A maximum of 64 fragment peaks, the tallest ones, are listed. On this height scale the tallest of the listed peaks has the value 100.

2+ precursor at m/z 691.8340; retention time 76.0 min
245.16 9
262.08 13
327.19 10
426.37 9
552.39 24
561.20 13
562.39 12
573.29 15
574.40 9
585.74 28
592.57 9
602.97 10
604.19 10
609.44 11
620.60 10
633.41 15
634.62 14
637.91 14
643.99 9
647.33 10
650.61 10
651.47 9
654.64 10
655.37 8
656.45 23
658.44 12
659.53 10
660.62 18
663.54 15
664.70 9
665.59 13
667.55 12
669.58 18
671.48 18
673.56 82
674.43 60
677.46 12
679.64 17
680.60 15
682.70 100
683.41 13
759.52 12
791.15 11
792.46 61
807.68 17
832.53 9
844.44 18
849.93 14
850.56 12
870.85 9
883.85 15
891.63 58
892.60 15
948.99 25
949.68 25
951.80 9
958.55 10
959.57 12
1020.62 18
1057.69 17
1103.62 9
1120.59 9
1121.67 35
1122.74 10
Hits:
1) FNTEVTENLM[Carbamidomethyl]K (60%)
2) FNTEVTENLMK[Carbamidomethyl] (5%)
Observed mass: 1381.653 Da
Identified fragments, assuming the first: b2-NH3 = 245.16 | b2 = 262.08 | b5-H2O = 573.29 | prec-H2O^2+ = 682.70 | y6 = 792.46 | y7 = 891.63 | y7 iso1 = 892.60 | y8 = 1020.62 | y9-H2O = 1103.62 | y9 = 1121.67 | y9 iso1 = 1122.74

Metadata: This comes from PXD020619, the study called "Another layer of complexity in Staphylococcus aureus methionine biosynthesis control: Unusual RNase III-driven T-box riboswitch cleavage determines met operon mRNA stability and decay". The biological material was derived from Staphylococcus aureus subsp. aureus str. Newman. Protease: trypsin. The method of fragmentation was CID. Low-resolution MS/MS; allow 0.5 m/z on fragment masses.